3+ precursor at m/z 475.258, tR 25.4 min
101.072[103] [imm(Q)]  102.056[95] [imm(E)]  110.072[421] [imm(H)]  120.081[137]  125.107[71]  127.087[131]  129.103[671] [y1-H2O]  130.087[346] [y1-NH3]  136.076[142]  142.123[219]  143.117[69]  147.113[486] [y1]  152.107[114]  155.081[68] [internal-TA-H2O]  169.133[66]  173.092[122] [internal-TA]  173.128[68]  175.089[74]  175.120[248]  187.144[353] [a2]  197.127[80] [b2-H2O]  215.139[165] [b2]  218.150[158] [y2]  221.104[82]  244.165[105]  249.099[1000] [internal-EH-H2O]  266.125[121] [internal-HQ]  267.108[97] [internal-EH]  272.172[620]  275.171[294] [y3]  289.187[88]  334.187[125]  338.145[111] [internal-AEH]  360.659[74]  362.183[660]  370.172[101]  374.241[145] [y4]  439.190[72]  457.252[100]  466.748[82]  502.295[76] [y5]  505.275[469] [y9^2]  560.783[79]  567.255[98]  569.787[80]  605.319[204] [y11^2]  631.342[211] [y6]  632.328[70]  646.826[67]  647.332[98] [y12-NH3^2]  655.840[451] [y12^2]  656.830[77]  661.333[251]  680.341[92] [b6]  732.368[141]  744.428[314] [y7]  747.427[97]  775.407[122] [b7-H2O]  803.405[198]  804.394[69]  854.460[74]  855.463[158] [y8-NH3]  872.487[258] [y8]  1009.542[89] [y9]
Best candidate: LTAEHQIEQVGAK (99%)
Modifications: none; Chemical formula: C61H102N18O21; Calculated monoisotopic mass: 1422.7467 Da; Explained intensity: 61%; Observed mass: 1422.752 Da
Probable second peptide in the scan: EFRIDAAK/2 at m/z 475.26, with y3 289.187, b5 661.333, b6 732.368, b7 803.405

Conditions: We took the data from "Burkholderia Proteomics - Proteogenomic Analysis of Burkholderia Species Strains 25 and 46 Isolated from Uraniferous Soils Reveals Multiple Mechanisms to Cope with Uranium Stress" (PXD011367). The biological material was derived from Burkholderia sp. H5.7(2011). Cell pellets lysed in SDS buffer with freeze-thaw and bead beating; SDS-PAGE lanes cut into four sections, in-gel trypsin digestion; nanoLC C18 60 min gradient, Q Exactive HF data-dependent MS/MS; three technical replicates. Proteolysis: trypsin.